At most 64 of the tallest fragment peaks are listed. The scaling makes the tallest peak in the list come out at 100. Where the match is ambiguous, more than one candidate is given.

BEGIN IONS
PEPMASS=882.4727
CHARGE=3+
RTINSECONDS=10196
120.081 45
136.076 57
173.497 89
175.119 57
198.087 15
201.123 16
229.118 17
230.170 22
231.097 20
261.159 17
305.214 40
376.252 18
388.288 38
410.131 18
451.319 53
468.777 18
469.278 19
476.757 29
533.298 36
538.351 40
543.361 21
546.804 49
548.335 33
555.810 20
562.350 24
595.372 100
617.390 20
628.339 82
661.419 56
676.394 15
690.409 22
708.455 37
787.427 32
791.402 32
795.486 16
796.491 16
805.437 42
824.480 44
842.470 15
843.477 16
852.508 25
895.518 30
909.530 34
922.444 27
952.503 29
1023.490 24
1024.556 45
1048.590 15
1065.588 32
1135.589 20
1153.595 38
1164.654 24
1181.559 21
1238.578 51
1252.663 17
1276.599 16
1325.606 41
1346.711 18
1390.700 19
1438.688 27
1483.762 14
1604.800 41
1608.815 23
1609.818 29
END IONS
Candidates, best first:
#1 EK[+304.2071]GADFLVTEVENGGSLGSK[+304.2071]	90%
Elemental formula: C103[13C]14H191N25[15N]4O39; Monoisotopic mass: 2644.4205 Da; Precursor error: -9.2 ppm; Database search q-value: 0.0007; Protein: Pyruvate kinase PKM (Pkm, P52480); Residues the ladder does not order: E1-K2, G3-A4, T9-N13
Peak assignments:
  451.319 y1
  538.351 y2
  595.372 y3
  708.455 y4
  795.486 y5
  852.508 y6
  909.530 y7
  562.350 b2
  690.409 b4
  805.437 b5
  952.503 b6
  476.757 b6^2
  1065.588 b7
  533.298 b7^2
  1164.654 b8
  1135.589 y9-17
  787.427 b5-18
  676.394 K[+304.2071]GAD internal
  120.081 immonium F
  305.214 tag ion
  796.491 y5 isotope

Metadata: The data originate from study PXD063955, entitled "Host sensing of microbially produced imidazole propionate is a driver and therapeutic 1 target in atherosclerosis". Material from Mus musculus was analysed. Digest: trypsin. Mass spectrometer: Orbitrap Fusion. Fragmentation method: HCD.